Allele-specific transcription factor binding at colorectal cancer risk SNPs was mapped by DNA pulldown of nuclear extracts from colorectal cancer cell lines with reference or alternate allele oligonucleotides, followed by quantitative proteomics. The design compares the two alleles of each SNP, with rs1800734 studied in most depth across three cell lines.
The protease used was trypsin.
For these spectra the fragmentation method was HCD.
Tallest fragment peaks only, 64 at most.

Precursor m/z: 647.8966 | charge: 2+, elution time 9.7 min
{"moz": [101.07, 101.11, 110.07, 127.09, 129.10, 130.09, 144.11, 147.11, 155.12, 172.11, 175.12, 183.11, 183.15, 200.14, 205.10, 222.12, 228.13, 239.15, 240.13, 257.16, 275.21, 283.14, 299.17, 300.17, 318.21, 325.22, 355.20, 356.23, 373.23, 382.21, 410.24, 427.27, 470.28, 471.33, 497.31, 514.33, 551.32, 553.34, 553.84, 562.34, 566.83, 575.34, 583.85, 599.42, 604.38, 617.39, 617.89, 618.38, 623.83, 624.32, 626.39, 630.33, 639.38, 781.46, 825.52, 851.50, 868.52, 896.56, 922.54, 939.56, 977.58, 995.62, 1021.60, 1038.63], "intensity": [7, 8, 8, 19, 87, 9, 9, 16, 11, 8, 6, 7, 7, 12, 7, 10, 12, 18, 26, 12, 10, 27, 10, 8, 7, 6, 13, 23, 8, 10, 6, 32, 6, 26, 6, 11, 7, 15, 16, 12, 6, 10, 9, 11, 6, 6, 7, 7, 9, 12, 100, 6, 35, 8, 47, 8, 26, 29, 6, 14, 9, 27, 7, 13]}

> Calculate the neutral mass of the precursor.
Taking the proton mass 1.00728 off the m/z and then multiplying by 2 gives 1293.779 Da.

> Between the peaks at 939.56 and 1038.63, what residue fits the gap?
For a gap of 99.07, the match is valine (V), with residue mass 99.07.

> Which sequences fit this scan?
KQVAPEKPVK[+43.0058]K (0.85) or [+43.0058]-KQVAPEKPVKK (0.10) or KQVAPEK[+43.0058]PVKK (0.05)

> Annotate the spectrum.
101.07  imm. Q
101.11  a1
129.10  y1-H2O
130.09  y1-NH3
147.11  y1
239.15  b2-H2O
240.13  b2-NH3
257.16  b2
299.17  internal QVA
318.21  y2
325.22  internal KPV
355.20  internal PEK
356.23  b3
410.24  b4-NH3
427.27  b4
470.28  y8^2
497.31  y4-NH3
514.33  y4
551.32  internal PEKPV
575.34  y10-NH3^2
583.85  y10^2
639.38  prec-NH3^2
781.46  b7
851.50  y7-NH3
868.52  y7
922.54  y8-NH3
939.56  y8
977.58  b9
1021.60  y9-NH3
1038.63  y9